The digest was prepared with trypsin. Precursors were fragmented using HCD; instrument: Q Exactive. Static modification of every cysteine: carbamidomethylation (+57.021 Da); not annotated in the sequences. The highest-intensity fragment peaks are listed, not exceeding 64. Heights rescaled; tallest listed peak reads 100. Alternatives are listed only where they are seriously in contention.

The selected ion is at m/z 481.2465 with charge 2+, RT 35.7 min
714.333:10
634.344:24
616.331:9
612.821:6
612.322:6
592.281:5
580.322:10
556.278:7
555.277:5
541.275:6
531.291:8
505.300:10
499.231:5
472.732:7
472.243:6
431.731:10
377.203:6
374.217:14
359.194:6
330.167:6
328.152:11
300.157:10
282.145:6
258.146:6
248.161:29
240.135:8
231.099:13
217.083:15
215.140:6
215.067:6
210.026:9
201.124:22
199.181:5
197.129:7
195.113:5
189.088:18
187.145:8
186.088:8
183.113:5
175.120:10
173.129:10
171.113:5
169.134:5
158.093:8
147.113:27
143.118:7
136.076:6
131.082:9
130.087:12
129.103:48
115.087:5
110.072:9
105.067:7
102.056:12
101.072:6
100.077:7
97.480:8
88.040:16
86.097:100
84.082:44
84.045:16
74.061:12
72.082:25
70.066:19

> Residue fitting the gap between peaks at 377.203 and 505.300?
The two peaks differ by 128.097; this matches lysine (K), residue mass 128.095.

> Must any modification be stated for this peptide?
Yes, it is modified: acetylation on the N-terminus.

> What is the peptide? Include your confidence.
  (+42.01)-GDIEKETK (0.99)

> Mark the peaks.
74.061 = immonium T | 84.045 = immonium E-H2O | 84.082 = immonium K-NH3 | 86.097 = immonium L/I | 88.040 = immonium D | 102.056 = immonium E | 129.103 = y1-H2O | 130.087 = y1-NH3 | 147.113 = y1 | 215.067 = b2 | 248.161 = y2 | 300.157 = a3 | 328.152 = b3 | 359.194 = y3-H2O | 374.217 = y6^2 | 377.203 = y3 | 431.731 = y7^2 | 472.243 = precursor-H2O^2 | 472.732 = precursor-NH3^2 | 505.300 = y4 | 616.331 = y5-H2O | 634.344 = y5 | 714.333 = b6

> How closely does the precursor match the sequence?
Calculated m/z: 481.2455; error: +2.1 ppm.

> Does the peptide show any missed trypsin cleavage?
The peptide has 1, after K5.

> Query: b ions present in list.
b2, b3 and b6.